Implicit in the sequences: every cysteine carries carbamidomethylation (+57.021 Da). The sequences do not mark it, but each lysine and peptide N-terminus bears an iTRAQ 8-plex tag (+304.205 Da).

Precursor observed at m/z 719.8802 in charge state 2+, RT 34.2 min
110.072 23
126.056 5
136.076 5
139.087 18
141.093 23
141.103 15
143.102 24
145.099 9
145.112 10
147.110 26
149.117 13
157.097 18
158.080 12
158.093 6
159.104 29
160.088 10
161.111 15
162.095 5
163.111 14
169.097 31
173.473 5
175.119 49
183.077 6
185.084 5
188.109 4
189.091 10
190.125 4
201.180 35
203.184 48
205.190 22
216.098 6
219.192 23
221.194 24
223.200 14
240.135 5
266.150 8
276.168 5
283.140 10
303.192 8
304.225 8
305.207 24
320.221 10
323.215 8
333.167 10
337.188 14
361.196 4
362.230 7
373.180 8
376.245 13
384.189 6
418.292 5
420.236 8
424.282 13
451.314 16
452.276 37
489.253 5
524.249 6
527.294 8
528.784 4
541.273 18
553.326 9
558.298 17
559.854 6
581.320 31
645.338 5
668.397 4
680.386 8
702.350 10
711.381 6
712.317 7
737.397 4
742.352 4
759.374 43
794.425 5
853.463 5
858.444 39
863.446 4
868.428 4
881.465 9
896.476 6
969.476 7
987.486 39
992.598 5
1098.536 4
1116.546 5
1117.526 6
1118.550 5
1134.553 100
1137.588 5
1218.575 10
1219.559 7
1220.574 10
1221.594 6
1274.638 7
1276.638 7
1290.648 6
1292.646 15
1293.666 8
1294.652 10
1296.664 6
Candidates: {"FEVGGSPANTR": "secure"}
Modifications: only the fixed ones
Calculated mass: 1437.7519 Da
Matched intensity: 29%
Cleavages seen: 8 of 10
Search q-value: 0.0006
Peak identities: y1 (175.12); y8 (759.37); y9 (858.44); y10 (987.49); b1 (452.28); b2 (581.32); y5-NH3 (541.27); y5 (558.30); a1 (424.28); y7 (702.35); int(PAN) (283.14); b6 (881.47); a2 (553.33); b3 (680.39); y3-NH3 (373.18); y10-H2O (969.48); int(PANT) (384.19); y1-NH3 (158.09); prec-NH3++ (711.38); b5 (794.43); y2 (276.17); y6 (645.34); y8-NH3 (742.35); b6-H2O (863.45)

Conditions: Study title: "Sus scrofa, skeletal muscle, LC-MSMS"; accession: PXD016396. This one is from Sus scrofa domesticus. Conditions of this sample: run type: fraction series; strain: Duroc x Landrace x Large White crossbred; material: longissimus dorsi skeletal muscle; multiplexed diets: control (1.31% lysine), lysine deficiency (0.83% lysine), lysine rescue, pooled reference; fraction: 14. Protein digestion was performed with trypsin. Fragmentation was carried out by HCD, with Orbitrap Fusion as the instrument.